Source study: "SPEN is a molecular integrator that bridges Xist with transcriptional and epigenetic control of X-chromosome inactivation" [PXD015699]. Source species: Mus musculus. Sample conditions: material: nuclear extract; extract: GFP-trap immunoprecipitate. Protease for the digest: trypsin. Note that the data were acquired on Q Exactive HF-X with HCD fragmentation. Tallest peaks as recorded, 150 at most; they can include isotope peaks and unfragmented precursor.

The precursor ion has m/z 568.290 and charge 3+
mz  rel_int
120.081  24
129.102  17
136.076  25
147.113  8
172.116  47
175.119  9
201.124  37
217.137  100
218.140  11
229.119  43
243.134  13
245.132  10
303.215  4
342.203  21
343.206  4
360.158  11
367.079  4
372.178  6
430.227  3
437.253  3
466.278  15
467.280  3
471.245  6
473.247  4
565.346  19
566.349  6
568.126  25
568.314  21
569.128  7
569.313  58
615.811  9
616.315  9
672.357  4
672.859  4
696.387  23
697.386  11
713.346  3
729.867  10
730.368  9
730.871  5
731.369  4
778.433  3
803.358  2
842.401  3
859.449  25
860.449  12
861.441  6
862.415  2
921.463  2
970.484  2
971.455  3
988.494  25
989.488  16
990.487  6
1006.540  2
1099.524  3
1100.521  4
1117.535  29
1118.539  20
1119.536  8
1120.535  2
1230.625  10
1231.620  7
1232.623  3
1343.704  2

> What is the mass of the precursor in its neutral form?
Subtract 1.00728 from the m/z and multiply the result by 3: 1701.848 Da.

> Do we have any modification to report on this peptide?
No, none.

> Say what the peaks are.
217.137 (a2); 229.119 (internal-ID); 201.124 (internal-ID-CO); 1117.535 (y8); 988.494 (y7); 136.076 (Imm-Y); 859.449 (y6); 696.387 (y5); 342.203 (internal-IDL); 1118.539 (y8 M+1); 565.346 (y4); 129.102 (y1-H2O); 466.278 (y3); 243.134 (internal-LE); 860.449 (y6 M+1); 218.140 (a2 M+1); 360.158 (b3); 697.386 (y5 M+1); 245.132 (b2); 1230.625 (y9); 729.867 (y11^2); 730.368 (y11^2 M+1); 615.811 (y9^2); 616.315 (y9^2 M+1); 147.113 (y1); 1119.536 (y8 M+2); 1231.620 (y9 M+1); 372.178 (internal-LEE); 566.349 (y4 M+1); 471.245 (internal-DLLE); 730.871 (y11^2 M+2); 672.357 (y10^2); 731.369 (y11^2 M+3); 303.215 (y2); 1100.521 (y8-H2O M+1); 343.206 (internal-IDL M+1); 473.247 (b4); 672.859 (y10^2 M+1); 467.280 (y3 M+1); 1232.623 (y9 M+2); 430.227 (y6^2); 1099.524 (y8-H2O); 970.484 (y7-H2O); 1120.535 (y8 M+3); 1343.704 (y10)

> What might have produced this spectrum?
1. MIDLLEEYMVYRK [0.99]